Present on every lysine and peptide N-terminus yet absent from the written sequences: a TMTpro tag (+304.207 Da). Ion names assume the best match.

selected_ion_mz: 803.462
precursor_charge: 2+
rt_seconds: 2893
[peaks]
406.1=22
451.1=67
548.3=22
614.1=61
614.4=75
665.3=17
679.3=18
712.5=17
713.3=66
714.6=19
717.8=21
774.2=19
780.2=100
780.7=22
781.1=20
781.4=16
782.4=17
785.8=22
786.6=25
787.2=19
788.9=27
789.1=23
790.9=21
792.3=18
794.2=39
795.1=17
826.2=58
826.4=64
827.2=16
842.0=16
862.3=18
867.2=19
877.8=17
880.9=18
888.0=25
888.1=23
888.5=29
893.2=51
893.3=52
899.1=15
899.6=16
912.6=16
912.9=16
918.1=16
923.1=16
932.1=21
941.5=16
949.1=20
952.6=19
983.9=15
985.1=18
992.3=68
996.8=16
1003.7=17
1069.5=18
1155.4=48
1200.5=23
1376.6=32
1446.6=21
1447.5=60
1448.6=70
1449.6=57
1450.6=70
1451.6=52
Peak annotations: 451.1 -> y1, 614.4 -> y2, 713.3 -> y3, 826.4 -> y4, 941.5 -> y5, 1069.5 -> y6, 1200.5 -> y7, 406.1 -> b1, 665.3 -> b3, 780.2 -> b4, 893.3 -> b5, 992.3 -> b6, 1155.4 -> b7, 794.2 -> p-18^2
Candidate: TMQDIVYK
Assignment confidence: high, 99%
Formula: C60[13C]14H122N12[15N]4O20S; Explained intensity: 34%; Bonds covered: 7 of 7; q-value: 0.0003

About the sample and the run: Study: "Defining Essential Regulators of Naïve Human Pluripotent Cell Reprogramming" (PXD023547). The biological material was derived from Homo sapiens. Sample conditions: material: pluripotent stem cell chromatin; extract: anti-PCGF3+5 chromatin immunoprecipitation (RIME). Digest: trypsin. Mass spectrometer Orbitrap Fusion Lumos, fragmentation CID. The fragment scans are low resolution (about ±0.5 m/z).